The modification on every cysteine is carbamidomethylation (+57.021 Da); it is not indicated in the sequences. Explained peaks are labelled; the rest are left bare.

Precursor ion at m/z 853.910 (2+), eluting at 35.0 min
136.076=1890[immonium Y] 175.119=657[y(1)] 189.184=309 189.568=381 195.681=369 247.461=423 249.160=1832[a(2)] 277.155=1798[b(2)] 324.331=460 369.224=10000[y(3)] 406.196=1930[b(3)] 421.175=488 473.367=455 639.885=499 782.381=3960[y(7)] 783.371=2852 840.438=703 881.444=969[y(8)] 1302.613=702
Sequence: YLEYQQVPNSDPPR selected as M+1
Probability correct: 0.75
Competing matches: YLEYQ(deam)QVPNSDPPR, 0.05; YLEYQQ(deam)VPNSDPPR, 0.05
Precursor neutral mass: 1705.805 Da (M+1 peak)

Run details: The sample material stems from Homo sapiens. Peptides were produced with trypsin as the protease. Fragmented using HCD.